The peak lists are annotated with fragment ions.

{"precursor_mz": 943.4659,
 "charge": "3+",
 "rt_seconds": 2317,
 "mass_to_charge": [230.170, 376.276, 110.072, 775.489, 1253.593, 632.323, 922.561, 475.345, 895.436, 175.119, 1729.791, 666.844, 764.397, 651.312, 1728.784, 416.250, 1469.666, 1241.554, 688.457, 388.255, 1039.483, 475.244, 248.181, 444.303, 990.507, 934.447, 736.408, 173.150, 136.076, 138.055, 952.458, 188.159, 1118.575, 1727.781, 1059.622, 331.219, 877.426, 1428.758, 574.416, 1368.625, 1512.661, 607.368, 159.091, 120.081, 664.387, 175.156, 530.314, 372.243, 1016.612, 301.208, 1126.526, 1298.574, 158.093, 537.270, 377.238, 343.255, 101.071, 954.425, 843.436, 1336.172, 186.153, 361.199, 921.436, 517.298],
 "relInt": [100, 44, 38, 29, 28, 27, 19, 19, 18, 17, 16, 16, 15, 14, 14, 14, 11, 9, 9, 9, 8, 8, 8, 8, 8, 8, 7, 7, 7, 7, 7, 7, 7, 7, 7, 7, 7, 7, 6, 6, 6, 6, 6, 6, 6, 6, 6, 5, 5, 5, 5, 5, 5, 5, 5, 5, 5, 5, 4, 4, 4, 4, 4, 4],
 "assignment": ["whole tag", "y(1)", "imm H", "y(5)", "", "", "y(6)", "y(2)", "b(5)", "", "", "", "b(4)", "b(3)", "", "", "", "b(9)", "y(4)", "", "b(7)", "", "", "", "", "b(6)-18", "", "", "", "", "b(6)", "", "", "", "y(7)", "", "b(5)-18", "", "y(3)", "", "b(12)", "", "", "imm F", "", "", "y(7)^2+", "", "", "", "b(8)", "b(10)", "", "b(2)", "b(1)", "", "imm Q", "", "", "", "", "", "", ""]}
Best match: (+229.16)-FC(+57.02)NIMGSSN(+0.98)GVDQEHFSNVVK(+229.16), probability 98%
Calculated mass: 2827.3675 Da
Precursor mass error: +3.0 ppm
Matched intensity: 55%
Bond coverage: 18 of 20
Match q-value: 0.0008
From protein: Tropomodulin-3 (TMOD3, Q9NYL9)
Neutral mass: 2827.376 Da
Residues whose order the peaks leave open: V11-D12, Q13-E14

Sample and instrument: Material from Homo sapiens was analysed. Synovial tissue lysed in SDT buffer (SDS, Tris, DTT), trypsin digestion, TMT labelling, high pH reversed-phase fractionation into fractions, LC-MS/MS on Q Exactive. The sample: run type: fraction series; material: synovial tissue; mixed groups: rheumatoid arthritis pools and osteoarthritis pools; extract: high pH reversed-phase peptide fraction. Digestion enzyme: trypsin. Mass spectrometer Q Exactive, fragmentation HCD.